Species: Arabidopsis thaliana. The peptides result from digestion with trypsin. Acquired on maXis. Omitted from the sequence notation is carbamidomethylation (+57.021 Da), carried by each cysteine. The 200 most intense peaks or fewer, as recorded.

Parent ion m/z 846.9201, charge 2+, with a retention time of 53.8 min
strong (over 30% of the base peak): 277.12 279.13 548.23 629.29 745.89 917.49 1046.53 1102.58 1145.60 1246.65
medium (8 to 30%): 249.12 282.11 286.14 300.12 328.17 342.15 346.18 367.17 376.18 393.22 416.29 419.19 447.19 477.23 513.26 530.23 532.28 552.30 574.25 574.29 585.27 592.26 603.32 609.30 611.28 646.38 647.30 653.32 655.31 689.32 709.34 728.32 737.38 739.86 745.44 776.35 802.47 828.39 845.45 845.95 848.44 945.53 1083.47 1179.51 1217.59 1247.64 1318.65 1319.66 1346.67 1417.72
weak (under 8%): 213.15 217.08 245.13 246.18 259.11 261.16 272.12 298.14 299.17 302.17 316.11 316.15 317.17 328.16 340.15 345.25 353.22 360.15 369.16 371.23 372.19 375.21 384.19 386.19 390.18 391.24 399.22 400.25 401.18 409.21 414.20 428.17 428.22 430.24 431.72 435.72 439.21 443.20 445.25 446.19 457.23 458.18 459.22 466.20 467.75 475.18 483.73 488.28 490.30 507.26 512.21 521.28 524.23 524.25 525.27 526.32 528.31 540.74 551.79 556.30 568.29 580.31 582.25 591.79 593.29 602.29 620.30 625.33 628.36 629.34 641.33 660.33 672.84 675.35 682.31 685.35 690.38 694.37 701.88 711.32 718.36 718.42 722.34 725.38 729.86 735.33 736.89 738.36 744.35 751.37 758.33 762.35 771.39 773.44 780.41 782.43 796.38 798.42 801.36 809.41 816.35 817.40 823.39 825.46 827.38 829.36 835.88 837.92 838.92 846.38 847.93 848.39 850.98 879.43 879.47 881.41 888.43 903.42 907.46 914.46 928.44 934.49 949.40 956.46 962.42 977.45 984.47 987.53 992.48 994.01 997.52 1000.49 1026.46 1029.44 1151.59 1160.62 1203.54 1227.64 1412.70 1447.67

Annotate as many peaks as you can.
246.18 → y2 +VK
345.25 → y3 +V
416.29 → y4 +A
646.38 → y6 +TE
745.44 → y7 +V
802.47 → y8 +G
917.49 → y9 +D
1046.53 → y10 +E
1145.60 → y11 +V
1246.65 → y12 +T
745.89 → y14²⁺ +PF
300.12 → b3 +DSP
447.19 → b4 +F
548.23 → b5 +T
647.30 → b6 +V
776.35 → b7 +E
1447.67 → b14
528.31 → y5-NH3
393.22 → y8-NH3²⁺
736.89 → y14-H2O²⁺
737.38 → y14-NH3²⁺
780.41 → y15-H2O²⁺
282.11 → b3-H2O
530.23 → b5-H2O
629.29 → b6-H2O
758.33 → b7-H2O
1029.44 → b10-H2O
272.12 → a3
419.19 → a4
837.92 → prec-H2O²⁺
328.17 → internal-PFT-H2O
346.18 → internal-PFT
399.22 → internal-EAVV
445.25 → internal-PFTV
574.29 → internal-PFTVE

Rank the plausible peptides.
DSPFTVEDGVTEAVVK
Confidence: 99%
Probable co-eluting peptide: FEVTDPASEEVVLMK [z=2] - b2 277.12, b3 376.18, y3 391.24, b4 477.23, b5 592.26, b6 689.32, y6 718.42, y8 934.49, y10 1102.58, y12 1318.65, y13 1417.72